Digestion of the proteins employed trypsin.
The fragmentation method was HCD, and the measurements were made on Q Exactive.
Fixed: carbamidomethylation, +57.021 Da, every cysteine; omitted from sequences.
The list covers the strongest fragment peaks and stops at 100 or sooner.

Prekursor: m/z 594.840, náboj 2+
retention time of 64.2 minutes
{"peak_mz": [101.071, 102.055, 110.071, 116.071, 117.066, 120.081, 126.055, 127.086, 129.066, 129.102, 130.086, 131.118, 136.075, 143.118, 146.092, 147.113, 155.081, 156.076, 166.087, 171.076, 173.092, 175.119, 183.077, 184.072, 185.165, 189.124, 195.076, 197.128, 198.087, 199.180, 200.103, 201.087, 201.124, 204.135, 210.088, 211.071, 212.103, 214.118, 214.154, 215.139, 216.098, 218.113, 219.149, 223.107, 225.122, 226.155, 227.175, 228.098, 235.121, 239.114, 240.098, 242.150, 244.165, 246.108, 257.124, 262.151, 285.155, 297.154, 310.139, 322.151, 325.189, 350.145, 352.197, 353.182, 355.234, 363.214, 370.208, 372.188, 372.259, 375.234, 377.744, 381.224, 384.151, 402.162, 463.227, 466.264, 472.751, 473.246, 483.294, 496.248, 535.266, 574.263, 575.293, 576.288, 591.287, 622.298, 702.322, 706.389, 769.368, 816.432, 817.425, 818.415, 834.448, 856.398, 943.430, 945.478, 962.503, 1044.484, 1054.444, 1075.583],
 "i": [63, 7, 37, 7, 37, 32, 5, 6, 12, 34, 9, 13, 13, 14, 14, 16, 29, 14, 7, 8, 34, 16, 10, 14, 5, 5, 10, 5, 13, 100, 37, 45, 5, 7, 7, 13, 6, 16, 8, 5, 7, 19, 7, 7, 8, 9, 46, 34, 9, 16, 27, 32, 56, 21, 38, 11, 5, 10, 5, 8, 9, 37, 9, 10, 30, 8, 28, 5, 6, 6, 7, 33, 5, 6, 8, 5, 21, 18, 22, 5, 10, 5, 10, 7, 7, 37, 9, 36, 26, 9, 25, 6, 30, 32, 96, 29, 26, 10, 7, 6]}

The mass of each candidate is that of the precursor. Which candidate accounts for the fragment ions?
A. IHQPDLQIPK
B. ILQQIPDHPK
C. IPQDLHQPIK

The answer is B, ILQQIPDHPK.

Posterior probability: 99%
Annotated peaks:
199.180 → a2
101.071 → imm(Q)
244.165 → y2
227.175 → b2
110.071 → imm(H)
350.145 → internal PDH
706.389 → y6
129.102 → y1-H2O
381.224 → y3
355.234 → b3
834.448 → y7
945.478 → y8-NH3
370.208 → internal LQQ
962.503 → y8
817.425 → y7-NH3
483.294 → b4
472.751 → y8-H2O++
473.246 → y8-NH3++
147.113 → y1
297.154 → y5++
575.293 → y5-H2O
226.155 → y2-H2O
816.432 → y7-H2O
130.086 → y1-NH3
463.227 → internal IPDH
363.214 → y3-H2O
1075.583 → y9
466.264 → b4-NH3
496.248 → y4